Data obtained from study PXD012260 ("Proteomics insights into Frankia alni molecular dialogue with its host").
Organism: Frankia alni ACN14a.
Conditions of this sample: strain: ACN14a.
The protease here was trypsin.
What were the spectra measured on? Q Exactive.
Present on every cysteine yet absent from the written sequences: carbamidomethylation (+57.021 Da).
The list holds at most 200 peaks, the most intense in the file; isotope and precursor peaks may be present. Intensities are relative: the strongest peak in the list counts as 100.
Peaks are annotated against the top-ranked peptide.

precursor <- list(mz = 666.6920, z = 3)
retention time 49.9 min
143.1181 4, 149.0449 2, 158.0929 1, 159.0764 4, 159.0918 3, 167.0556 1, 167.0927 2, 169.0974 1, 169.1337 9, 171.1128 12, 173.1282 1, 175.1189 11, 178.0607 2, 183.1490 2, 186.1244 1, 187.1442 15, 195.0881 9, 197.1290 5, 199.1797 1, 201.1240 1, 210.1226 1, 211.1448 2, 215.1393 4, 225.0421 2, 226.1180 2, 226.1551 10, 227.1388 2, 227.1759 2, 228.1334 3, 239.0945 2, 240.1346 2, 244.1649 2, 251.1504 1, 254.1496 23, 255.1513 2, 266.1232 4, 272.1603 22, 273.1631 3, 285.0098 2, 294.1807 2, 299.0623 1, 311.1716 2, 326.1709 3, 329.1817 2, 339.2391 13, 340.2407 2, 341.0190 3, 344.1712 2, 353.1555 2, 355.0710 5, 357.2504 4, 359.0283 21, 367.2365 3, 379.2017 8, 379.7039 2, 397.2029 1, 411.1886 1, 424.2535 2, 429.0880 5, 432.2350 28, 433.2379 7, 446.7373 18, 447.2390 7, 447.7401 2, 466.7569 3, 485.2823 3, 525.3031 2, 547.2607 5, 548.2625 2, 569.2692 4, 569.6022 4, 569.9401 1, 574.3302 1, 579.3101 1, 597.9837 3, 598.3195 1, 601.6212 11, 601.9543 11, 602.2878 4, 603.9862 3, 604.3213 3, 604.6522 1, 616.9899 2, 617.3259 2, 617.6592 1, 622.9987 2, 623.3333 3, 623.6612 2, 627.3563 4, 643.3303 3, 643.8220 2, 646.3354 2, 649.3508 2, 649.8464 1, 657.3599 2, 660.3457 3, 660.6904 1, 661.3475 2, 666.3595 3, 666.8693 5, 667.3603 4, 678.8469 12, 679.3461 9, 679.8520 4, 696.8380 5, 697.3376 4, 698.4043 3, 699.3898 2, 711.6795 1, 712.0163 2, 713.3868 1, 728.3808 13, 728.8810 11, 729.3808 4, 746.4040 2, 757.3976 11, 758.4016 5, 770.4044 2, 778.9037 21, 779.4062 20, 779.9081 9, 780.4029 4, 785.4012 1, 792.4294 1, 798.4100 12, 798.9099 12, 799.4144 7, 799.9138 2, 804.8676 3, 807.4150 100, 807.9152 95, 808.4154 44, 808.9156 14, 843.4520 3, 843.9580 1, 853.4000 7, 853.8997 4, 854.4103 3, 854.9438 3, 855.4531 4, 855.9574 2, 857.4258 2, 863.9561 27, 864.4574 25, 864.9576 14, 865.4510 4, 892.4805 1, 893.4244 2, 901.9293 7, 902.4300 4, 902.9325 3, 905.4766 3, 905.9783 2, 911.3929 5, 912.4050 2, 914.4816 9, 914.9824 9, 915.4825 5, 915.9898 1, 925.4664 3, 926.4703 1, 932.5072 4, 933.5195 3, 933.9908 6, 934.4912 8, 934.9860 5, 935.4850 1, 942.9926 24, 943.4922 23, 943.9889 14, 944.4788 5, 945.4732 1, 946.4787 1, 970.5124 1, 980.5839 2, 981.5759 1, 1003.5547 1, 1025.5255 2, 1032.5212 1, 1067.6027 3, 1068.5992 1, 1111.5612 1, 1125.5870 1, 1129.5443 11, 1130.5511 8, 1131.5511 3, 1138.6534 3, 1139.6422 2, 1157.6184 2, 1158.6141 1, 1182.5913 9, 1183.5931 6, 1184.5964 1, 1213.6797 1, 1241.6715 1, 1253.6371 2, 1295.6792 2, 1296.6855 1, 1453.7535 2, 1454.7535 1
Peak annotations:
y1: 175.1189
y3: 432.2350
y4: 547.2607
y5: 660.3457
y6: 757.3976
y6(2+): 379.2017
y10: 1129.5443
y11(2+): 643.3303
y12(2+): 678.8469
y13(2+): 728.3808
y14(2+): 778.9037
y15(2+): 807.4150
y16(2+): 863.9561
y17(2+): 914.4816
y18(2+): 942.9926
b2: 171.1128
b3: 272.1603
b13: 1241.6715
y1-NH3: 158.0929
y2-NH3: 344.1712
y15-H2O(2+): 798.4100
y16-H2O(2+): 854.9438
y17-H2O(2+): 905.4766
y18-H2O(2+): 933.9908
b3-H2O: 254.1496
b4-H2O: 367.2365
b5-H2O: 424.2535
b6-H2O: 525.3031
a2: 143.1181
a3: 244.1649
a13: 1213.6797
p-H2O(3+): 660.6904
int(GT): 159.0764
int(TV-CO): 173.1282
int(PI-CO): 183.1490
int(TL-CO): 187.1442
int(TL-H2O): 197.1290
int(TV): 201.1240
int(PI): 211.1448
int(TL): 215.1393
int(PID): 326.1709
int(GTLG): 329.1817
Imm-W: 159.0918
b3-H2O isotope: 255.1513
b3 isotope: 273.1631
y6(2+) isotope: 379.7039
y3 isotope: 433.2379
y4 isotope: 548.2625
y5 isotope: 661.3475
y12(2+) isotope: 679.3461
y12(2+) 2nd isotope: 679.8520
y13(2+) isotope: 728.8810
y13(2+) 2nd isotope: 729.3808
y6 isotope: 758.4016
y14(2+) isotope: 779.4062
y14(2+) 2nd isotope: 779.9081
y14(2+) 3rd isotope: 780.4029
y15-H2O(2+) isotope: 798.9099
y15-H2O(2+) 2nd isotope: 799.4144
y15-H2O(2+) 3rd isotope: 799.9138
y15(2+) isotope: 807.9152
y15(2+) 2nd isotope: 808.4154
y15(2+) 3rd isotope: 808.9156
y16-H2O(2+) isotope: 855.4531
y16-H2O(2+) 2nd isotope: 855.9574
y16(2+) isotope: 864.4574
y16(2+) 2nd isotope: 864.9576
y17-H2O(2+) isotope: 905.9783
y17(2+) isotope: 914.9824
y17(2+) 2nd isotope: 915.4825
y17(2+) 3rd isotope: 915.9898
y18-H2O(2+) isotope: 934.4912
y18-H2O(2+) 2nd isotope: 934.9860
y18-H2O(2+) 3rd isotope: 935.4850
y18(2+) isotope: 943.4922
y18(2+) 2nd isotope: 943.9889
y10 isotope: 1130.5511
y10 2nd isotope: 1131.5511
Ranking:
#1 LGTLGTVARPSGMPIDAWR [high, 99%]
Modifications: none
Formula: C88H144N26O25S
Mass error: +1.3 ppm
Explained intensity: 68%
Bonds covered: 14 of 18
Organism: Frankia alni
Neutral mass: 1997.054 Da
Peptide ends: one end was not made by the enzyme
Order not shown by the fragments: P10-M13, A17-W18